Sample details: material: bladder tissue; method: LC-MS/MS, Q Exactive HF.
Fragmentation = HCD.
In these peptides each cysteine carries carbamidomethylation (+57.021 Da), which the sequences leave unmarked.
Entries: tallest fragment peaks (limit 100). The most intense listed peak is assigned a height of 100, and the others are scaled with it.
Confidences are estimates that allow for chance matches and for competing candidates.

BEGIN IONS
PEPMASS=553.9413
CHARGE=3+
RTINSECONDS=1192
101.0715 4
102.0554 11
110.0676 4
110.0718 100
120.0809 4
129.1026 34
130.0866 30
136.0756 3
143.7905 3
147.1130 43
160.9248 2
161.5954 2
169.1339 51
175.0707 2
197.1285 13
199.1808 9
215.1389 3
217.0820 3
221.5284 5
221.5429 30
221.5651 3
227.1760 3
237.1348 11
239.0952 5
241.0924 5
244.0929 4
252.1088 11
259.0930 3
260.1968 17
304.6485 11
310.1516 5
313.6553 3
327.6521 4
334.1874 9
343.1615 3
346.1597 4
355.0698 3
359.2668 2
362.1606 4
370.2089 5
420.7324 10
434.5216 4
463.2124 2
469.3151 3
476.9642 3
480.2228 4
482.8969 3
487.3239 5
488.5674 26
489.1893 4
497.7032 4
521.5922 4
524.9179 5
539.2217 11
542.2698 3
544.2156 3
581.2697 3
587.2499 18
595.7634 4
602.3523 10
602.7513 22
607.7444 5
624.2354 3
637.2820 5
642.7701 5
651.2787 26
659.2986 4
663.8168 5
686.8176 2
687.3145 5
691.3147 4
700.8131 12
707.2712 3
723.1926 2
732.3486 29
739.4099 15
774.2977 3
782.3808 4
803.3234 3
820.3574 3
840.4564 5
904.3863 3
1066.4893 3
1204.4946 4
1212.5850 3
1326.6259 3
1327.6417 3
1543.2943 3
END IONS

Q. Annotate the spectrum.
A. 147.1130: y(1) +K | 260.1968: y(2) +L | 359.2668: y(3) +V | 487.3239: y(4) +Q | 602.3523: y(5) +D | 739.4099: y(6) +H | 370.2089: y(6)^2 | 840.4564: y(7) +T | 420.7324: y(7)^2 | 1212.5850: y(10) +NEE | 1326.6259: y(11) +N | 663.8168: y(11)^2 | 732.3486: y(12)^2 +H | 488.5674: y(12)^3 | 521.5922: y(13)^3 +V | 197.1285: b(2) +PV | 334.1874: b(3) +H | 691.3147: b(6) +NNE | 346.1597: b(6)^2 | 820.3574: b(7) +E | 587.2499: b(10)^2 +THD | 651.2787: b(11)^2 +Q | 700.8131: b(12)^2 +V | 129.1026: y(1)-18 | 130.0866: y(1)-17 | 469.3151: y(4)-18 | 904.3863: b(8)-17 | 642.7701: b(11)-17^2 | 169.1339: a(2) | 237.1348: internal VH | 244.0929: internal NE | 252.1088: internal HN | 259.0930: internal EE | 343.1615: internal DQV | 480.2228: internal HDQV | 101.0715: imm(Q) | 102.0554: imm(E) | 110.0718: imm(H)

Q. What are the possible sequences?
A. PVHNNEETHDQVLK (very high, 99%)